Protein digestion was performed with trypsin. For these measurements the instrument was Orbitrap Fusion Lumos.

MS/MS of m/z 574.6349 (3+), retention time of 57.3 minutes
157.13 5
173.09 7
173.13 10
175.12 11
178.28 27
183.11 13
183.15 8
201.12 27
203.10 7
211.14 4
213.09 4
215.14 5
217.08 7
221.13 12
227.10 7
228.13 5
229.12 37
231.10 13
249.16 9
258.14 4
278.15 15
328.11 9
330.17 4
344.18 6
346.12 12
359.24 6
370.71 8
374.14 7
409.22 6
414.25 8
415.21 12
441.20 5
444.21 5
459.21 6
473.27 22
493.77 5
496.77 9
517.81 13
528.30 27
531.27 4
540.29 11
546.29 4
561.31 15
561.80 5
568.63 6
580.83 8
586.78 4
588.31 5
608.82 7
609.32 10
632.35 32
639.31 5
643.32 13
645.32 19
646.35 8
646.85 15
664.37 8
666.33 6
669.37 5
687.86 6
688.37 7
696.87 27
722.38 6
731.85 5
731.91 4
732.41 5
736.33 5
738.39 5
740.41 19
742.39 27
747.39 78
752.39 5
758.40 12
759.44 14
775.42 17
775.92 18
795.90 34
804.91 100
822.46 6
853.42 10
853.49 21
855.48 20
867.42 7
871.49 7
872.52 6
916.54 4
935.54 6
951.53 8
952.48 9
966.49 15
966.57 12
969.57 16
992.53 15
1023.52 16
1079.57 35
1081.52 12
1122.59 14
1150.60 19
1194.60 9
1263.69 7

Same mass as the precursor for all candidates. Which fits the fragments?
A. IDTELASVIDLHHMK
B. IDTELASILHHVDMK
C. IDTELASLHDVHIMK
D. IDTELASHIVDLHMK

D, which is IDTELASHIVDLHMK. Matched b and y ions stand at 16 for A, 15 for B, 19 for C and 21 for D.

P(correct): 99%
Peak annotations: 201.12 a2, 203.10 internal-TE-CO, 213.09 internal-TE-H2O, 217.08 internal-DT, 229.12 b2, 231.10 internal-TE, 278.15 y2, 328.11 internal-DTE-H2O, 330.17 b3, 344.18 internal-TEL, 346.12 internal-DTE, 409.22 internal-LASH, 415.21 y3, 441.20 b4-H2O, 459.21 b4, 496.77 y8²⁺, 528.30 y4, 540.29 b10²⁺, 568.63 precursor-H2O³⁺, 632.35 y11²⁺, 643.32 b6, 687.86 y12-H2O²⁺, 688.37 y12-H2O²⁺+i, 696.87 y12²⁺, 738.39 y13-H2O²⁺, 742.39 y6, 747.39 y13²⁺, 795.90 y14-H2O²⁺, 804.91 y14²⁺, 855.48 y7, 867.42 b8, 992.53 y8, 1079.57 b10, 1150.60 y10, 1194.60 b11, 1263.69 y11